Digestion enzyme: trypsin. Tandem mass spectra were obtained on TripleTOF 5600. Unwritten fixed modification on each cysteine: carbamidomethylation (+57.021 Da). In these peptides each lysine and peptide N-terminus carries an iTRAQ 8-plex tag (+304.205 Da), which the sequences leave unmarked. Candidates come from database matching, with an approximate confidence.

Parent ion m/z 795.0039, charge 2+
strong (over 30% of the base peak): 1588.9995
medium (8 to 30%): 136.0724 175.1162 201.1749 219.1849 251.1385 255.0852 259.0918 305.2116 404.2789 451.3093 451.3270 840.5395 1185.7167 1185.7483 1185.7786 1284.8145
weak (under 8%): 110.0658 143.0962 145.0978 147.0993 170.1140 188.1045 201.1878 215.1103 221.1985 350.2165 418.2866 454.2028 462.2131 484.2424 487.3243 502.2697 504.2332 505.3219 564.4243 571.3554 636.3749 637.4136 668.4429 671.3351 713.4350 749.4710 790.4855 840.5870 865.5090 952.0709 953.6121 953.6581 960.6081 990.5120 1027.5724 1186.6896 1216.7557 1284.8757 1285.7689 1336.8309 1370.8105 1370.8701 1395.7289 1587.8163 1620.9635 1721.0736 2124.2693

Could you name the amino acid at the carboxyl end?
It is arginine (R).

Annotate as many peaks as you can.
175.1162	y1
571.3554	y5
840.5395	y8
953.6121	y9
1185.7167	y11
404.2789	b1
505.3219	b2
636.3749	b3
487.3243	b2-18
305.2116	tag ion

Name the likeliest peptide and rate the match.
VTMLGVIPSIVR (0.99)

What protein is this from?
AMP-dependent synthetase/ligase domain-containing protein (Ahy_A10g047958, A0A445B3V9), residues 562 to 573 (not unique: other genes encoding it, 1).